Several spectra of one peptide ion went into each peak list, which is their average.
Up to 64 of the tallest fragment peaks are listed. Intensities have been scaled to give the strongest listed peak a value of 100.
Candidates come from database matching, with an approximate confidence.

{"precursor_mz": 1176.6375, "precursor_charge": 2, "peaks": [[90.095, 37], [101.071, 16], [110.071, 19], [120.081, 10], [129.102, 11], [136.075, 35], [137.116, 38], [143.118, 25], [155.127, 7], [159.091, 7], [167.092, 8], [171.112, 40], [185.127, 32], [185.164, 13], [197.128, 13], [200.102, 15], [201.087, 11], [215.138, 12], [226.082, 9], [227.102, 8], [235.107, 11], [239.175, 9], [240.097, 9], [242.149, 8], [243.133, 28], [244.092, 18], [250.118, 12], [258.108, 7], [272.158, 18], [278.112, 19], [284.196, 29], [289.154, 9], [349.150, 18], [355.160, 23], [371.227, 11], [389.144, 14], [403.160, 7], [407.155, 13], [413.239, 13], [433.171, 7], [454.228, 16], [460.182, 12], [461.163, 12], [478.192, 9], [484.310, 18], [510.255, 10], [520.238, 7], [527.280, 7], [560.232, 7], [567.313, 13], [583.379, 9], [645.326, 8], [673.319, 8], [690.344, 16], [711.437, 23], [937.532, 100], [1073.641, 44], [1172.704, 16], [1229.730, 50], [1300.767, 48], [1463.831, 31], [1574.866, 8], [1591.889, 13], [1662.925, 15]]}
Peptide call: AVIENYAQYAGVK[Label:13C(6)15N(2)]PEQVLVSR[Label:13C(6)15N(4)]
Estimated confidence: 0.99
Chemical formula: C93[13C]12H168N22[15N]6O32; Theoretical neutral mass: 2351.2604 Da; Intensity explained: 78%; Backbone bonds with an ion: 18 of 20; Protein: Histidinol-phosphate aminotransferase (hisC, P06986); Position in protein: 62-82; Order not shown by the fragments: A1-V2, P14-E15
Labelled peaks: {"185.127": "y1", "272.158": "y2", "371.227": "y3", "484.310": "y4", "583.379": "y5", "711.437": "y6", "937.532": "y8", "1073.641": "y9", "1172.704": "y10", "1229.730": "y11", "1300.767": "y12", "1463.831": "y13", "1591.889": "y14", "1662.925": "y15", "171.112": "b2", "284.196": "b3", "413.239": "b4", "527.280": "b5", "690.344": "b6", "1574.866": "y14-NH3", "510.255": "b5-NH3", "673.319": "b6-NH3", "143.118": "a2", "200.102": "int AQ", "215.138": "int IE-CO", "226.082": "int EN-H2O", "227.102": "int PE", "235.107": "int YA", "240.097": "int EQ-H2O", "243.133": "int IE", "244.092": "int EN", "250.118": "int NY-CO", "258.108": "int EQ", "278.112": "int NY", "349.150": "int NYA", "355.160": "int PEQ", "389.144": "int ENY-H2O", "407.155": "int ENY", "454.228": "int PEQV", "478.192": "int ENYA", "520.238": "int IENY", "567.313": "int PEQVL", "101.071": "imm Q", "136.075": "imm Y"}

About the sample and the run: The sample was obtained from Escherichia coli. Dissociation method: HCD.